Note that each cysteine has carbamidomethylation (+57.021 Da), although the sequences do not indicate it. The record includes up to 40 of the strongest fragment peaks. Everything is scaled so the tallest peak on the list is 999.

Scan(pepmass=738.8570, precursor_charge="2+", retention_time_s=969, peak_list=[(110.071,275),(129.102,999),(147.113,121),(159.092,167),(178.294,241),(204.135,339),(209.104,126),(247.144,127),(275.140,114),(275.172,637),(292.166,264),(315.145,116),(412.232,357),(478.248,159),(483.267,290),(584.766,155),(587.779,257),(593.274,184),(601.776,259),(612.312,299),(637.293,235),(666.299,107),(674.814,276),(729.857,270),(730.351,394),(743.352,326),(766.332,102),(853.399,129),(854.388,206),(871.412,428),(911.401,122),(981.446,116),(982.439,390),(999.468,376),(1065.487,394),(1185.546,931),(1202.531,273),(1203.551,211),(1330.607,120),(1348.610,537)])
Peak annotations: Imm-H 110.07; y1-H2O 129.10; y1 147.11; Imm-W 159.09; y2 204.14; internal AH 209.10; b2-NH3 275.14; y3 275.17; b2 292.17; internal WQ 315.15; y4 412.23; b3 478.25; y5 483.27; y10-NH3 2+ 584.77; y10 2+ 593.27; b9 2+ 601.78; y6 612.31; b10 2+ 637.29; y11-NH3 2+ 666.30; y11 2+ 674.81; parent-H2O 2+ 729.86; parent-NH3 2+ 730.35; y7 743.35; y8-H2O 853.40; y8-NH3 854.39; y8 871.41; y9-NH3 982.44; y9 999.47; b8 1065.49; y10 1185.55; b9 1202.53; b11 1330.61; y11 1348.61
Sequence: KYWQQMEAHAGK (prob. 99%)
PTMs: none
Calculated mass: 1475.6980 Da
Precursor error: +1.0 ppm
Share of listed intensity explained: 90%
Bonds covered: 11 of 11
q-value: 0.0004
Precursor neutral mass: 1475.699 Da
Stretches of unproven order: none

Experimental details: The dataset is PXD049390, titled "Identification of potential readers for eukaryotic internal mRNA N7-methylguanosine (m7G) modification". Origin (species): Homo sapiens. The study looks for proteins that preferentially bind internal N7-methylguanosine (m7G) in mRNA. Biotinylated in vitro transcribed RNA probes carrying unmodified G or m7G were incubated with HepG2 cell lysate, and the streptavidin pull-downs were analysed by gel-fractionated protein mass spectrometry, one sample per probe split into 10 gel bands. Recorded for this sample: strain: HepG2; material: cell lysate; extract: biotinylated RNA probe streptavidin pull-down; fraction: gel band 03. Protease for the digest: trypsin. Acquisition was done on Orbitrap Fusion Lumos.